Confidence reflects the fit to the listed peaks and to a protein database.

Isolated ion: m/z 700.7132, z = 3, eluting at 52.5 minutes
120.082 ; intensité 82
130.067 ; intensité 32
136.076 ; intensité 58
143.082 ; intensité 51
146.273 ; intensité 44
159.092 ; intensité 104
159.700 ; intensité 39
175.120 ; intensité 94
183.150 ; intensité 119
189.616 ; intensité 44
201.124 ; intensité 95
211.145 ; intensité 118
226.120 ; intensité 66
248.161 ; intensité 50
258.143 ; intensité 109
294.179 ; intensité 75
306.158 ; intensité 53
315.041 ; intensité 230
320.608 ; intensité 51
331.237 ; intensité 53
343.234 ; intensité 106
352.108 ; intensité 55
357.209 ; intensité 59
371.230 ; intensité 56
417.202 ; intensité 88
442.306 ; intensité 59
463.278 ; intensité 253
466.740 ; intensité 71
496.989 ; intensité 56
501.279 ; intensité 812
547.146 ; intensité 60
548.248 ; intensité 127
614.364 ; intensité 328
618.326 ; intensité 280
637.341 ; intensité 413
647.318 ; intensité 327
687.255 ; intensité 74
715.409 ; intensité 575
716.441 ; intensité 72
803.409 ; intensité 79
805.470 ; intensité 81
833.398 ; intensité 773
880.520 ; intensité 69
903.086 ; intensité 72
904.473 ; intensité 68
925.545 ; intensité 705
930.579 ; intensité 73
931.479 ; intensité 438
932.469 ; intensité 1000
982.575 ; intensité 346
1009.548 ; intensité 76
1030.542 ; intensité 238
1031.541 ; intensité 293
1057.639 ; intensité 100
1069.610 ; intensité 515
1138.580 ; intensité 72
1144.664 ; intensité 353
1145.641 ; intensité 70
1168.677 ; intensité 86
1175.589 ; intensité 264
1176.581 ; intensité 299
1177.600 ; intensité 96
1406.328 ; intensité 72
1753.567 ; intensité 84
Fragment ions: 120.082: Imm-F, 159.092: Imm-W, 175.120: y1+, 183.150: internal PL-CO, 211.145: internal PL, 226.120: internal PQ, 417.202: b6++, 463.278: y8++, 466.740: b7++, 501.279: y4+, 548.248: b4+, 614.364: y5+, 647.318: b5+, 715.409: y6+, 833.398: b6+, 904.473: b16-NH3++, 925.545: y8+, 932.469: b7+, 982.575: y9+, 1031.541: b8+, 1069.610: y10+, 1168.677: y11+, 1175.589: b10+
Shortlist:
- RFEDVWVVSGPLTLPQTR 0.99
Mods: none | Formula: C96H150N26O27 | Protein match: Nuclease EXOG, mitochondrial (EXOG, Q9Y2C4) | Location: 188-205 | Measured neutral mass: 2099.118 Da | Stretches of unproven order: R1-D4, P11-L12, P15-T17

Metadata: Species: Homo sapiens. The experiment used HCD for fragmentation.